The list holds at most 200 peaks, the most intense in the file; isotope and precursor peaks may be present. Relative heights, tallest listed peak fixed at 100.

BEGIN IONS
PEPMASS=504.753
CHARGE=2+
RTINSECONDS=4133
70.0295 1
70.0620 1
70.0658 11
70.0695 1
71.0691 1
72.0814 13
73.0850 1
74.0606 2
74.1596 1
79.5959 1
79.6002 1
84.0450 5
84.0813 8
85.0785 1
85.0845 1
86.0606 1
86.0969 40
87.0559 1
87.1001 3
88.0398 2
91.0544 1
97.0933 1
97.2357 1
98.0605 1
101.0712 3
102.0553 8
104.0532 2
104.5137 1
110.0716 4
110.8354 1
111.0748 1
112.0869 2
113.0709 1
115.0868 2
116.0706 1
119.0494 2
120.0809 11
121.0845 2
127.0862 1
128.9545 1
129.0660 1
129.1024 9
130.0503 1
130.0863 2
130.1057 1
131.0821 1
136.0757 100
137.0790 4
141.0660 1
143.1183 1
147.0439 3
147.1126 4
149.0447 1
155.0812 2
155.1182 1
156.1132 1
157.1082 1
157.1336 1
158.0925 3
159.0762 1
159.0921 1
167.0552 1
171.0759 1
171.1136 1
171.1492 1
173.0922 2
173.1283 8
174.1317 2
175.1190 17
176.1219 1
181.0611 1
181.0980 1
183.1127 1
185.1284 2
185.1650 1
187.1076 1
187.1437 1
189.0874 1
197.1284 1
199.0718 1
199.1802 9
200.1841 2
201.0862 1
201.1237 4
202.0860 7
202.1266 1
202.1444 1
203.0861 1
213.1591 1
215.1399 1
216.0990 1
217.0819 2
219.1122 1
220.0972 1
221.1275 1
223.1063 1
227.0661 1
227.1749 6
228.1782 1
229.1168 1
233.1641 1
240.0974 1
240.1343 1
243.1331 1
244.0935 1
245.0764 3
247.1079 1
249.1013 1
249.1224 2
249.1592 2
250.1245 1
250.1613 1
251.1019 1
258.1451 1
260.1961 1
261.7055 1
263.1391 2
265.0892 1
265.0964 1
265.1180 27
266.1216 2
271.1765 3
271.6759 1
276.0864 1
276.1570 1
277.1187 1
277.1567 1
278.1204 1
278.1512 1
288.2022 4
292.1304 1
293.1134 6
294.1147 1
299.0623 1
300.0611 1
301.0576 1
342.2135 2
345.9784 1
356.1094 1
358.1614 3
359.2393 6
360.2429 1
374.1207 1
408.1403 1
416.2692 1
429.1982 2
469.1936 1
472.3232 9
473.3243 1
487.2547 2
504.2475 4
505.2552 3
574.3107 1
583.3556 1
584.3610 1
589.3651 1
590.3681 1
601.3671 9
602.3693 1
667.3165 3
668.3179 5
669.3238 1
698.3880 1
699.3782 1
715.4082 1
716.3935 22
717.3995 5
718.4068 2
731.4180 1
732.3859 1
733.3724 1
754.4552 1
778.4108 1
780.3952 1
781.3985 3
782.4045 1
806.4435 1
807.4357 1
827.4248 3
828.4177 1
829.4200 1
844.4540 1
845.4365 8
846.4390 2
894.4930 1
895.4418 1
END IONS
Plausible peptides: {"YEN(deam)ELALR": "99%"}
Mods: deamidation on N3 | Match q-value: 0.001 | Order not shown by the fragments: none
Explained peaks: 175.1190 y(1); 288.2022 y(2); 359.2393 y(3); 472.3232 y(4); 601.3671 y(5); 716.3935 y(6); 845.4365 y(7); 293.1134 b(2); 408.1403 b(3); 157.1082 y(1)-18; 158.0925 y(1)-17; 271.1765 y(2)-17; 342.2135 y(3)-17; 583.3556 y(5)-18; 698.3880 y(6)-18; 827.4248 y(7)-18; 828.4177 y(7)-17; 265.1180 a(2); 157.1336 LA-28 internal; 185.1284 LA internal; 215.1399 EL-28 internal; 217.0819 EN(deam)-28 internal; 227.0661 EN(deam)-18 internal; 243.1331 EL internal; 245.0764 EN(deam) internal; 356.1094 EN(deam)E-18 internal; 358.1614 N(deam)EL internal; 374.1207 EN(deam)E internal; 429.1982 N(deam)ELA internal; 84.0450 imm E-18; 86.0969 imm L/I; 102.0553 imm E; 112.0869 imm R-17; 136.0757 imm Y; 87.1001 imm L/I M+1; 137.0790 imm Y M+1; 176.1219 y(1) M+1; 266.1216 a(2) M+1; 294.1147 b(2) M+1; 360.2429 y(3) M+1; 473.3243 y(4) M+1; 584.3610 y(5)-18 M+1; 602.3693 y(5) M+1; 717.3995 y(6) M+1; 718.4068 y(6) M+2; 829.4200 y(7)-17 M+1; 846.4390 y(7) M+1

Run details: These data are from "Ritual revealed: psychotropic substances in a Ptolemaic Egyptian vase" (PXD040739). Conditions of this sample: material: archaeological vase residue (pulverized pottery); extract: SDS digest with trypsin (S-Trap). Proteins were proteolysed with trypsin. Spectra were recorded on Q Exactive Plus using HCD fragmentation.